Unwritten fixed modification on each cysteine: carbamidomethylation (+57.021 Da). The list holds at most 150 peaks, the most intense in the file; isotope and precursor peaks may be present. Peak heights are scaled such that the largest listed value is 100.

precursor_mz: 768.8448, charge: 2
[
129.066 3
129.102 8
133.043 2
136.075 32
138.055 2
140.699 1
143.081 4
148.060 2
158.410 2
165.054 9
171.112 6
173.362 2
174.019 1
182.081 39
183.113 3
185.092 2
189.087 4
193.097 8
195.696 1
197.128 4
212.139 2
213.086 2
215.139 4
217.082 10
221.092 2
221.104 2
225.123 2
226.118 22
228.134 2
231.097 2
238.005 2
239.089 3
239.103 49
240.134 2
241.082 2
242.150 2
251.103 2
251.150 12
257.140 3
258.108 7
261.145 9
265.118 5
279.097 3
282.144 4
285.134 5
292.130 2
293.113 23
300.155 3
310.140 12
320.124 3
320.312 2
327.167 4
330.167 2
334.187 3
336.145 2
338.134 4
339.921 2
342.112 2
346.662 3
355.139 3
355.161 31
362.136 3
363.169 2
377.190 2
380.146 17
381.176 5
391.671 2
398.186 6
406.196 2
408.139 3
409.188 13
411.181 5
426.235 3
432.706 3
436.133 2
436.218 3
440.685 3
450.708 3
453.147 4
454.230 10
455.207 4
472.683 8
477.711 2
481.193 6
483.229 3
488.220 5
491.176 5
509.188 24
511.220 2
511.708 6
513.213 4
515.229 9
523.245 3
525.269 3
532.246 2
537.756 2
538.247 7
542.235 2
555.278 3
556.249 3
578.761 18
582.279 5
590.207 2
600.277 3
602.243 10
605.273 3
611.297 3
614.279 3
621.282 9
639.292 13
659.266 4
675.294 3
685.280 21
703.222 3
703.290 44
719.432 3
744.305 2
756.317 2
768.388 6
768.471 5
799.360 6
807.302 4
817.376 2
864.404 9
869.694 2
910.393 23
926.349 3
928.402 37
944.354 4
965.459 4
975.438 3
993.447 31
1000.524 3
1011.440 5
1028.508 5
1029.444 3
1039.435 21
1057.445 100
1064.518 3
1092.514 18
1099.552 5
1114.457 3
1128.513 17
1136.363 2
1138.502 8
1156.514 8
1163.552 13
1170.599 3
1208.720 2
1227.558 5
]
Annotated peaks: 182.08: y1, 239.10: y2, 310.14: y3, 381.18: y4, 251.15: b2, 398.19: b3, 455.21: b4, 602.24: b5, 703.29: b6, 928.40: b8, 1057.45: b9, 1156.51: b10, 578.76: b10²⁺, 1227.56: b11, 614.28: b11²⁺, 221.09: y2-H2O, 292.13: y3-H2O, 363.17: y4-H2O, 817.38: y8-NH3, 334.19: b3-CH4SO, 538.25: b5-CH4SO, 639.29: b6-CH4SO, 685.28: b6-H2O, 391.67: b7-H2O²⁺, 864.40: b8-CH4SO, 910.39: b8-H2O, 993.45: b9-CH4SO, 1039.44: b9-H2O, 1092.51: b10-CH4SO, 1138.50: b10-H2O, 1163.55: b11-CH4SO, 605.27: b11-H2O²⁺, 675.29: a6, 1029.44: a9, 1128.51: a10, 129.07: internal-AG, 143.08: internal-AA, 171.11: internal-VA, 226.12: internal-PQ, 242.15: internal-VAA, 258.11: internal-QE, 282.14: internal-EVA-H2O, 300.16: internal-EVA, 327.17: internal-TPQ, 355.16: internal-PQE, 453.15: internal-M[Oxidation]GM[Oxidation]T, 454.23: internal-PQEV, 525.27: internal-PQEVA, 136.08: imm Y
Best candidate: IHM[Oxidation]GM[Oxidation]TPQEVAAGY
Estimated confidence: 0.99
PTMs: oxidation on M3 and oxidation on M5
Chemical formula: C65H101N17O22S2
Intensity explained: 63%
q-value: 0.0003
Species: Caenorhabditis elegans

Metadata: organism=Caenorhabditis elegans. Proteolytic enzyme: chymotrypsin.